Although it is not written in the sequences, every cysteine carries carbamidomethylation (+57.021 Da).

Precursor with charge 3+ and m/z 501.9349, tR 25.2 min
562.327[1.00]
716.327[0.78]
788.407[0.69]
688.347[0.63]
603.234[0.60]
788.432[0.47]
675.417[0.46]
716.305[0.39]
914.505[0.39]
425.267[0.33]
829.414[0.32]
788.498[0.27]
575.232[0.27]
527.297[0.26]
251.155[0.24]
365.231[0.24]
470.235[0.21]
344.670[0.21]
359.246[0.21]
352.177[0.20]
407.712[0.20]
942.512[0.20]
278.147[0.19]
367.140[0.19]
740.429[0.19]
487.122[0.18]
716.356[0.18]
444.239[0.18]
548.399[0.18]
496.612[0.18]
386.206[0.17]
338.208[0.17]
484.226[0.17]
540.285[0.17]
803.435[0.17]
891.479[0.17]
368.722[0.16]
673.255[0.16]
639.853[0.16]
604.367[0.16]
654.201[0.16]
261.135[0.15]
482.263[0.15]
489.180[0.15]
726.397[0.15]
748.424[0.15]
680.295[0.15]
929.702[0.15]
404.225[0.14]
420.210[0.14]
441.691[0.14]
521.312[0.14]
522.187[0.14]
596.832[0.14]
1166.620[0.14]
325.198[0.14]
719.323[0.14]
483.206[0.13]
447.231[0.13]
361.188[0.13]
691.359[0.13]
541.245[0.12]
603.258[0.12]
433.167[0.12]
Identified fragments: {"y5^2+": 338.208, "y3": 425.267, "b9^2+": 540.285, "y4": 562.327, "b10^2+": 596.832, "b5": 603.234, "y5": 675.417, "b6": 716.305, "y6": 788.498, "b7": 829.414}
Match: CRDNGLLLHIHR
Confidence: 75%

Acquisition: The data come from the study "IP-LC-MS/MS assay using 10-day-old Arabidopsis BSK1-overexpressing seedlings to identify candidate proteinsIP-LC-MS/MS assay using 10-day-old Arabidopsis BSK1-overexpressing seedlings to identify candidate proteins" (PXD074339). The sample was obtained from Arabidopsis thaliana. The sample: material: seedlings; time: 10 days; extract: anti-GFP immunoprecipitation. Digest: trypsin. For these measurements the instrument was timsTOF Pro and fragmentation was done by CID.